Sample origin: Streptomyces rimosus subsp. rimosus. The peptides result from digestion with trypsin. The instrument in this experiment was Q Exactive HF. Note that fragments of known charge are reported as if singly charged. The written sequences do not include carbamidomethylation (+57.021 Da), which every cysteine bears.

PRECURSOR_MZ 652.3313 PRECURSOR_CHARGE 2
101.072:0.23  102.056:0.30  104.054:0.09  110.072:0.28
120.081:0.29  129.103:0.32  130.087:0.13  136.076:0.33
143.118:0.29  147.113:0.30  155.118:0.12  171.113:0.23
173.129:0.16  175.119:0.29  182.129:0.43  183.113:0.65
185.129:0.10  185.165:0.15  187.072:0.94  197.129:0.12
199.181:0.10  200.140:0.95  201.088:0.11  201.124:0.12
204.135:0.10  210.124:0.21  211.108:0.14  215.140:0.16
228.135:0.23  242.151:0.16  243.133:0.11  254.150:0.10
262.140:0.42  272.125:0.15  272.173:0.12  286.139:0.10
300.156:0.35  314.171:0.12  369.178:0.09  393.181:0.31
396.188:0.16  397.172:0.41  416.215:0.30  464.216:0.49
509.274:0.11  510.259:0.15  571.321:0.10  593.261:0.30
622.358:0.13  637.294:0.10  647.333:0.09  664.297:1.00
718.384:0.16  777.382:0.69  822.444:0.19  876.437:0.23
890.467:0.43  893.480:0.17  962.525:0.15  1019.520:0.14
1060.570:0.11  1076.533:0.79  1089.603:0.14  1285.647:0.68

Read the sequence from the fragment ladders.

The precursor ion (m/z 652.3313, charge 2+) has a neutral mass of 1302.648 Da.

The y ions, taken from the C-terminus, build up from water plus a proton (19.018):
y1 147.113: +128.095 = K
y2 262.140: +115.027 = D
y3 393.181: +131.041 = M
y4 464.216: +71.035 = A
y5 593.261: +129.045 = E
y6 664.297: +71.036 = A
y7 777.382: +113.085 = L/I
y8 890.467: +113.085 = L/I
y9 1019.520: +129.053 = E
y10 1076.533: +57.013 = G
From: last y ion; to: whole peptide (MH+); difference: 227.12 = possibly A + R, or L/I + N, or Q + V

These singly charged ions give only part of the sequence: {227.12}GELLAEAMDK. Each L may be isoleucine.

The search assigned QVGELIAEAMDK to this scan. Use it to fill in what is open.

227.12: QV, 227.127 by calculation
The peptide's calculated mass is 1302.649 Da.

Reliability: very strong
Labelled peaks: 101.072 -> a1, 102.056 -> immonium E, 104.054 -> immonium M, 129.103 -> y1-H2O, 130.087 -> y1-NH3, 147.113 -> y1, 185.129 -> int. IA, 187.072 -> int. GE, 200.140 -> a2, 201.088 -> int. AE, 210.124 -> b2-H2O, 211.108 -> b2-NH3, 215.140 -> int. EL-CO, 228.135 -> b2, 243.133 -> int. EL, 262.140 -> y2, 272.125 -> int. AEA, 286.139 -> int. VGE, 300.156 -> int. GEL, 314.171 -> int. IAE, 393.181 -> y3, 396.188 -> b4-H2O, 397.172 -> b4-NH3, 464.216 -> y4, 509.274 -> b5-H2O, 510.259 -> y9++, 593.261 -> y5, 622.358 -> b6-H2O, 664.297 -> y6, 777.382 -> y7, 822.444 -> b8-H2O, 890.467 -> y8, 893.480 -> b9-H2O, 1019.520 -> y9, 1076.533 -> y10